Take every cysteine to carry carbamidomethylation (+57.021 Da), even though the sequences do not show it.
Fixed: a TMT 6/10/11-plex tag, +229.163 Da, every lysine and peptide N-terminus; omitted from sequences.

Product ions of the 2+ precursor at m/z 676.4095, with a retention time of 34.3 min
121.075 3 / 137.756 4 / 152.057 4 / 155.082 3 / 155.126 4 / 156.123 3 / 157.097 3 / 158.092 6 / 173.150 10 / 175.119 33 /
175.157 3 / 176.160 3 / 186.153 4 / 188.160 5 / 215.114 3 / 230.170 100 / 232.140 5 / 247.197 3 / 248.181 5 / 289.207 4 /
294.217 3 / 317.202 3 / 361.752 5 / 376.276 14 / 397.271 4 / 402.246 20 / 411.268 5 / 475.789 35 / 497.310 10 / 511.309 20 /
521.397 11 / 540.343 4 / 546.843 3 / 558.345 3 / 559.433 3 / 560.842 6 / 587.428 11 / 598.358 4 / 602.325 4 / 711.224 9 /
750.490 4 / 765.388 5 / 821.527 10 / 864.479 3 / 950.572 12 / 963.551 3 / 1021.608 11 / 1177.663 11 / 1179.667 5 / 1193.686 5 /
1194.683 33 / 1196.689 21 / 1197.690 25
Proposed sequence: KYAEAVGR
Reliability: secure
Mods: only the fixed ones
Calculated monoisotopic mass: 1350.8025 Da
Cleavages seen: 7 of 7
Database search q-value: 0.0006
Protein's organism: Mus musculus
Observed mass: 1350.804 Da
Fragment assignments: y(1)-17 at 158.09, y(1) at 175.12, y(2)-17 at 215.11, intact tag at 230.17, y(2) at 232.14, y(4) at 402.25, b(4)^2 at 475.79, b(5)^2 at 511.31, a(1) at 559.43, b(6)^2 at 560.84, b(1) at 587.43, y(6) at 602.33, b(2) at 750.49, y(7) at 765.39, b(3) at 821.53, b(4) at 950.57, b(5) at 1021.61

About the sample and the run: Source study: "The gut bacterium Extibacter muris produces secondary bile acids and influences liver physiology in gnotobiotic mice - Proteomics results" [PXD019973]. Derived from Mus musculus. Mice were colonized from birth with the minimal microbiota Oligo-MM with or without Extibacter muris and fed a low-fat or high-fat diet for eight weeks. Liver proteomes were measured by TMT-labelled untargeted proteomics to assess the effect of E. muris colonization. Sample conditions: material: liver. Proteolysis was carried out with trypsin. MS/MS acquired on Q Exactive HF.